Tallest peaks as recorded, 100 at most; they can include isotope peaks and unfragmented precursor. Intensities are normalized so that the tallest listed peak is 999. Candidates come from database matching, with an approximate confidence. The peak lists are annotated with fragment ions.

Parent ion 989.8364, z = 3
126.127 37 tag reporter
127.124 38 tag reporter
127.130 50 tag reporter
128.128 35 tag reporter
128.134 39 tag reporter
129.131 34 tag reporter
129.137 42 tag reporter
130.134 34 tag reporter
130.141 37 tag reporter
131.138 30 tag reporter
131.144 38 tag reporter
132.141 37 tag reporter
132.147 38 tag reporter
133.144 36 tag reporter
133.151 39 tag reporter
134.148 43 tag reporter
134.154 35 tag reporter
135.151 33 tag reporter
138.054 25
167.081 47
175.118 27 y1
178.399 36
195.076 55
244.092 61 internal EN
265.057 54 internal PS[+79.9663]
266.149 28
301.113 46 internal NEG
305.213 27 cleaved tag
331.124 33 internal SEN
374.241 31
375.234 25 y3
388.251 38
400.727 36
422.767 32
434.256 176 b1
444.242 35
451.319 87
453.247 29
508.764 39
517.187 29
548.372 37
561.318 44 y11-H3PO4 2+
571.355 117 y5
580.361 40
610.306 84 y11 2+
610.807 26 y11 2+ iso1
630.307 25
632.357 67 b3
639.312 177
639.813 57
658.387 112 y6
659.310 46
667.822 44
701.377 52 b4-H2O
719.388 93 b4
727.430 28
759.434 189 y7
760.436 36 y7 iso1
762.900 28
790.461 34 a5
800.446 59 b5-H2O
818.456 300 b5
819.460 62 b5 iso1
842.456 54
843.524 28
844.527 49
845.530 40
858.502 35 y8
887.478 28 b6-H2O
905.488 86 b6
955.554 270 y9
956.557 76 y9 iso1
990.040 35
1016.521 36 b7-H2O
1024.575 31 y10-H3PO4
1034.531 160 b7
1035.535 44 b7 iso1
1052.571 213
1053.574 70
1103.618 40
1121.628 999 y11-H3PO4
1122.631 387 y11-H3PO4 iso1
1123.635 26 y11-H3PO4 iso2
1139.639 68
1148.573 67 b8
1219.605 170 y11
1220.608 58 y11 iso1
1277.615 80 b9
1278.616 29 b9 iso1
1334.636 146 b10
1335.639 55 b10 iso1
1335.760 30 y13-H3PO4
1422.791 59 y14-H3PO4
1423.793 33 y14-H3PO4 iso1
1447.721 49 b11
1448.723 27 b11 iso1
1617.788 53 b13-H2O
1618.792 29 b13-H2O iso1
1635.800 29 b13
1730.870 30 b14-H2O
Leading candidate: [+304.2071]-EPTSVSENEGISTIPS[+79.9663]PVTSPVLSR
Posterior probability: 99%
Modifications: a TMTpro tag on the N-terminus and phosphorylation on S16 | Molecular formula: C118[13C]7H209N30[15N]2O48P | Mass error: +2.1 ppm | Explained intensity: 77% | Bonds covered: 19 of 24 | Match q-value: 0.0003 | Source protein: Phospholipase DDHD1 (DDHD1, Q8NEL9) | Location: 708-732 | Order not shown by the fragments: P2-T3, S12-T13, P15-S16, P21-V22, L23-S24

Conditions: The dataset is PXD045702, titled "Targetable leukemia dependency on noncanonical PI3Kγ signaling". The origin of the sample is Homo sapiens. Sample conditions: extract: phosphopeptide enrichment (Fe-NTA). The protease used was trypsin. Spectra from Orbitrap Fusion Lumos, fragmentation method HCD.